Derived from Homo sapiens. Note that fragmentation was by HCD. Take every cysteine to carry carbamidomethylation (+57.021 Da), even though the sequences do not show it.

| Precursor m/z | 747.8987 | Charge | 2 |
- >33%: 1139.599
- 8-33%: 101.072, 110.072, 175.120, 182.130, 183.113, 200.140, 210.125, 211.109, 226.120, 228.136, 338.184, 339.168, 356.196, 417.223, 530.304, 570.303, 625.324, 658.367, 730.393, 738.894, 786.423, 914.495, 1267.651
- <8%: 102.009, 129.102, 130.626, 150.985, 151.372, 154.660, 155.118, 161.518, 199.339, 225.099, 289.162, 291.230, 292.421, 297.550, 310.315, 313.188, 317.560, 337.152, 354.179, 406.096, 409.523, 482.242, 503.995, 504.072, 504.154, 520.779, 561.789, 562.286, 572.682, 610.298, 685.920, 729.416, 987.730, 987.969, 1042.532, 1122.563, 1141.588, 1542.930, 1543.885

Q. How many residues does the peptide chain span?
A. It contains 12 residues.

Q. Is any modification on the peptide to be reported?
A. None.

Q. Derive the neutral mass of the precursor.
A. Take the m/z, subtract 1.00728, multiply what remains by 2, and you get 1493.783 Da.

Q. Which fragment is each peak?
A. 101.07 is a1, 175.12 is y1, 200.14 is a2, 210.13 is b2-H2O, 211.11 is b2-NH3, 226.12 is int. QP, 228.14 is b2, 289.16 is y2, 338.18 is b3-H2O, 339.17 is b3-NH3, 354.18 is int. QPQ, 356.20 is b3, 417.22 is y3, 530.30 is y4, 561.79 is y9-NH3^2+, 570.30 is y9^2+, 610.30 is int. PQQQQ, 658.37 is y5, 738.89 is prec-H2O^2+, 786.42 is y6, 914.50 is y7, 1042.53 is y8, 1122.56 is y9-NH3, 1139.60 is y9, 1267.65 is y10

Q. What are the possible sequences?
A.
1) QVQPQQQQLQNR (99%)

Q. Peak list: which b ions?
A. b2 and b3.